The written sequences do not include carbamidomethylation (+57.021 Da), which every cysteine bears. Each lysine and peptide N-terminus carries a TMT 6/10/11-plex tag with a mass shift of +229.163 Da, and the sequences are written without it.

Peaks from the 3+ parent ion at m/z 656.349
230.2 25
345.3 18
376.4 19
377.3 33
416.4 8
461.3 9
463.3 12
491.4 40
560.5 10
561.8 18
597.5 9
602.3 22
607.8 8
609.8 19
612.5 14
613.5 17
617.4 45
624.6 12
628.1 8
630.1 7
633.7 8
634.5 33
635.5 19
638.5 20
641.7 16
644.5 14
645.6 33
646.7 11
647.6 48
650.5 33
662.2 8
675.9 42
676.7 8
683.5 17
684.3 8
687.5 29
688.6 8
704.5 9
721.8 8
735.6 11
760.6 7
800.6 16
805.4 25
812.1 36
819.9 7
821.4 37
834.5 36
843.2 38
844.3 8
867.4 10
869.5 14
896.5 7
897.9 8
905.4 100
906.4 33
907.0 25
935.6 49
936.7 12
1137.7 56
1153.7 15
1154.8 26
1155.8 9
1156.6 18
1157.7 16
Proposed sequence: DAGEGGLSLAVEGPSK, carrying a sodium ion in place of a proton (+21.982 Da) at an undetermined site
ID confidence: very likely
Also possible: n/a
Organism: Mus musculus
Ion assignments:
345.3,b1
376.4,y1
416.4,b2
463.3,y2
560.5,y3
602.3,b4
617.4,y4
650.5,p-H2O³⁺
675.9,b12²⁺
683.5,y12²⁺
704.5,b13²⁺
812.1,y15²⁺
867.4,y6

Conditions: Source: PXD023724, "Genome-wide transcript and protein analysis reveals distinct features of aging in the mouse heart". The sample was prepared from Mus musculus. Recorded for this sample: strain: Diversity Outbred; material: heart; mixed in run: 10 mice of ages 6, 12 and 18 months, both sexes. Digest: trypsin. MS instrument: Orbitrap Fusion | fragmentation: CID. Fragment masses are of low resolution, good to about 0.5 m/z.